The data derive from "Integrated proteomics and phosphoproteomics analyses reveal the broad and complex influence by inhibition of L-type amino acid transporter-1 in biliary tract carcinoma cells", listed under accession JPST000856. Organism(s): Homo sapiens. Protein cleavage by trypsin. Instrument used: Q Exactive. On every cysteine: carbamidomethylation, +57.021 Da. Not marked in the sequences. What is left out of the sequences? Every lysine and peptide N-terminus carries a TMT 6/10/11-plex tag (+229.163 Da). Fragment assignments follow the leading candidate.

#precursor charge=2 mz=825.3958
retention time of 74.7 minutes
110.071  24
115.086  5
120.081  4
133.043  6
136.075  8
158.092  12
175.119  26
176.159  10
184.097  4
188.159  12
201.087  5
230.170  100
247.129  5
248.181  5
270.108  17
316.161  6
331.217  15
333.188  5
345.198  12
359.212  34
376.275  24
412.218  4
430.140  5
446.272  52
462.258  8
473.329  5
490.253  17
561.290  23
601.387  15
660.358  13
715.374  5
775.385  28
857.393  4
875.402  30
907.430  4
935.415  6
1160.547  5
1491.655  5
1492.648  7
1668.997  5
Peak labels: y1 +R 175.119, y3 +GT 333.188, y4 +L 446.272, y7 +PGD 715.374, y8 +C 875.402, b1 +E 359.212, b2 +M 490.253, b3 +A 561.290, b4 +V 660.358, b5 +D 775.385, b6 +C 935.415, y1-17 158.092, y3-17 316.161, y8-18 857.393, a1 331.217, a2 462.258, PGD internal 270.108, DCPG internal 430.140, immonium C(cam) 133.043, tag ion 230.170
Shortlist:
#1 EMAVDCPGDLGTR [high]
Precursor error: +1.1 ppm
Intensity explained: 71%
Neutral mass: 1648.777 Da
Order not fixed by the main ion series: P7-D9, G11-T12